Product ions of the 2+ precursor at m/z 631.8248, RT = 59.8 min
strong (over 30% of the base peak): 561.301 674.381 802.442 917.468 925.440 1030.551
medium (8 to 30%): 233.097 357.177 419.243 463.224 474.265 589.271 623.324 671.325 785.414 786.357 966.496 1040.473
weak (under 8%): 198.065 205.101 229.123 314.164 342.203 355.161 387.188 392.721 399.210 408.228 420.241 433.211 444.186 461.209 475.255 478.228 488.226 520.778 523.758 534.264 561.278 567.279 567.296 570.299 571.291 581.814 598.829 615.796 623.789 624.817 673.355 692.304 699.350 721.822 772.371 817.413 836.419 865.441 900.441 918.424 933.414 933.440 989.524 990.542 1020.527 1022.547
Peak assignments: 474.265 is y4, 561.301 is y5, 674.381 is y6, 802.442 is y7, 917.468 is y8, 1030.551 is y9, 233.097 is b2, 461.209 is b4, 589.271 is b5, 785.414 is y7-NH3, 392.721 is y7-H2O^2, 900.441 is y8-NH3, 205.101 is a2, 433.211 is a4, 357.177 is internal LDQ, 387.188 is internal SGLE
Peptide candidates:
- TMLDQISGLER | 99%
PTMs: none | Chemical formula: C52H91N15O19S | Calculated monoisotopic mass: 1261.6336 Da | Explained intensity: 60% | Bond coverage: 6 of 10 | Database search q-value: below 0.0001

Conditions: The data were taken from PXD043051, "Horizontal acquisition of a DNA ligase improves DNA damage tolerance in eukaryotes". The biological material was derived from Adineta vaga. The digesting enzyme was trypsin. Measurements were performed with timsTOF Pro as the instrument.